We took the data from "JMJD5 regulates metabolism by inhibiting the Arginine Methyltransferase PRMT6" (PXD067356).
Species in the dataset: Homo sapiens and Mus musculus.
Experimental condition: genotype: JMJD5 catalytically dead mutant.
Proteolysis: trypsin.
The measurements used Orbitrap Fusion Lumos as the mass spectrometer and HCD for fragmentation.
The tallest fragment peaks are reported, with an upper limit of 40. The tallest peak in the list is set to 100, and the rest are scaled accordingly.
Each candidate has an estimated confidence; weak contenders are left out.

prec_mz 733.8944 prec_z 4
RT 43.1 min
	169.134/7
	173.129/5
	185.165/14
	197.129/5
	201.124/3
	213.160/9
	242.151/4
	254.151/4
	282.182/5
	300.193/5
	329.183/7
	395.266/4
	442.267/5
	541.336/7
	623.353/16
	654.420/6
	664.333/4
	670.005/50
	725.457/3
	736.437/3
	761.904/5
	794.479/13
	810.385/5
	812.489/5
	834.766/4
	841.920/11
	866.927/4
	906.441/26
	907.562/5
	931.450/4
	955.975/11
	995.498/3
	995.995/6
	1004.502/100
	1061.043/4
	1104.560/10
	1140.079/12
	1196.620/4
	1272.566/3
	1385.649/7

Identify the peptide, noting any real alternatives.
VLSLQIASIPVEC[+57.0215]SQRSAQELPHIEK [near certain]

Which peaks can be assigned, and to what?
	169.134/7 PV-CO internal
	173.129/5 LS-CO internal
	185.165/14 a2
	197.129/5 PV internal
	201.124/3 LS internal
	213.160/9 b2
	242.151/4 LQ internal
	254.151/4 ?
	282.182/5 b3-H2O
	300.193/5 b3
	329.183/7 SLQ internal
	395.266/4 b4-H2O
	442.267/5 LSLQ internal
	541.336/7 b5
	623.353/16 y5
	654.420/6 b6
	664.333/4 ?
	670.005/50 y17³⁺
	725.457/3 b7
	736.437/3 y6
	761.904/5 y13²⁺
	794.479/13 b8-H2O
	810.385/5 ?
	812.489/5 b8
	834.766/4 ?
	841.920/11 y14²⁺
	866.927/4 ?
	906.441/26 y15²⁺
	907.562/5 b9-H2O
	931.450/4 ?
	955.975/11 y16²⁺
	995.498/3 y17-H2O²⁺
	995.995/6 y17-NH3²⁺
	1004.502/100 y17²⁺
	1061.043/4 y18²⁺
	1104.560/10 y19²⁺
	1140.079/12 y20²⁺
	1196.620/4 y21²⁺
	1272.566/3 ?
	1385.649/7 ?